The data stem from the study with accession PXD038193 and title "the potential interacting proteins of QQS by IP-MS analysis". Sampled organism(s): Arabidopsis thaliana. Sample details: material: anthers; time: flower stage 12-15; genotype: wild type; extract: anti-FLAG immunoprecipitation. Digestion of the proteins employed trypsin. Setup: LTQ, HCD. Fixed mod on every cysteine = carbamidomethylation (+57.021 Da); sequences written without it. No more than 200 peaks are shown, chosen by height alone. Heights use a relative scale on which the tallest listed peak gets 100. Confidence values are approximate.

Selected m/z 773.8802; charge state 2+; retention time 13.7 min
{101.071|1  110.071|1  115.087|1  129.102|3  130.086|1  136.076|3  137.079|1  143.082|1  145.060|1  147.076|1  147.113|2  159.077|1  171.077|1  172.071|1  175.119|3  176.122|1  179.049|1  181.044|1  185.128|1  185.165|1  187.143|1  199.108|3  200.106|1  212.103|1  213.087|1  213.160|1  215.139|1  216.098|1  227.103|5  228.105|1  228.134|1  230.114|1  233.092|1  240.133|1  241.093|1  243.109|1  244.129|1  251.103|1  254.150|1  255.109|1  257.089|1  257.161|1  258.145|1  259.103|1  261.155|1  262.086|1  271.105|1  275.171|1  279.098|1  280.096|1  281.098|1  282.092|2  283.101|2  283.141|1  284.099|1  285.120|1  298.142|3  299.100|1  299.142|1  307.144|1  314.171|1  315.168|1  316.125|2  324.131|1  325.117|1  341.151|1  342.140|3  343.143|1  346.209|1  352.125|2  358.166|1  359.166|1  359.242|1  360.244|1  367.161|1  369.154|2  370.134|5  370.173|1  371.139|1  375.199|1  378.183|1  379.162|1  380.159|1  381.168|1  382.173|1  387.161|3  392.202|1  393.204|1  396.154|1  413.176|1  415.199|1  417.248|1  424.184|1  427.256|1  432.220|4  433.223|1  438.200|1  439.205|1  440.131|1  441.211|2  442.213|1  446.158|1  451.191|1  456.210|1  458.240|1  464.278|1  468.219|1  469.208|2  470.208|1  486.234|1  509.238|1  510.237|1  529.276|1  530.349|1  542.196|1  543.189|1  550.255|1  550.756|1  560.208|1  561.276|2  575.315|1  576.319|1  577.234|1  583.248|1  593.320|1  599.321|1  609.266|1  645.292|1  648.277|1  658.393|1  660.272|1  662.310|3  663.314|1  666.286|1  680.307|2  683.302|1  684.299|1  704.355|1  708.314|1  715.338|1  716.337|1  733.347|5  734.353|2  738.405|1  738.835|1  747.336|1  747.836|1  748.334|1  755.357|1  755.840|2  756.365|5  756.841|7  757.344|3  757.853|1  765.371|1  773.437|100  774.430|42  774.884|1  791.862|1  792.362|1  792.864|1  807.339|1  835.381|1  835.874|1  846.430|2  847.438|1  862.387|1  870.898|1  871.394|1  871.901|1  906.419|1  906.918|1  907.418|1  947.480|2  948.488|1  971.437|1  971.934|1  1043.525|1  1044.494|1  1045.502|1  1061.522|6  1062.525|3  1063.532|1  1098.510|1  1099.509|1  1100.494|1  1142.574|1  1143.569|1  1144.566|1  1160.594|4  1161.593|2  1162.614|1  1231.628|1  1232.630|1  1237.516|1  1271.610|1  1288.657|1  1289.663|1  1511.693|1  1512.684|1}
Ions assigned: y1 at 147.113, y2 at 261.155, y3 at 375.199, y4 at 432.220, y6 at 662.310, y7 at 733.347, y8 at 846.430, y9 at 947.480, y10 at 1061.522, y11 at 1160.594, y12 at 1231.628, y13 at 1288.657, b2 at 145.060, b3 at 259.103, b4 at 316.125, b5 at 387.161, b6 at 486.234, y1-H2O at 129.102, y1-NH3 at 130.086, y2-NH3 at 244.129, y7-H2O at 715.338, y10-NH3 at 1044.494, y11-H2O at 1142.574, y11-NH3 at 1143.569, b3-H2O at 241.093, b4-NH3 at 299.100, b5-H2O at 369.154, b5-NH3 at 370.134, b6-H2O at 468.219, b6-NH3 at 469.208, b7-NH3 at 583.248, b8-NH3 at 684.299, b12-NH3 at 1098.510, a5 at 359.166, int GAV at 228.134, int NGA at 243.109, int VNT at 315.168, b5-NH3 isotope at 371.139, y4 isotope at 433.223, b6-NH3 isotope at 470.208, y6 isotope at 663.314, y7 isotope at 734.353, y8 isotope at 847.438, y9 isotope at 948.488, y10-NH3 isotope at 1045.502, y10 isotope at 1062.525, y10 2nd isotope at 1063.532, y11-NH3 isotope at 1144.566, y11 isotope at 1161.593, y12 isotope at 1232.630, y13 isotope at 1289.663
First choice: SGNGAVNTLATEGNNK
Chance of being right: 99%
Elemental formula: C61H103N21O26
Calculated mass: 1545.7383 Da
Mass error: +4.9 ppm
Matched intensity: 21%
Bond coverage: 13 of 15
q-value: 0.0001
Residues the ladder does not order: S1-G2, T11-E12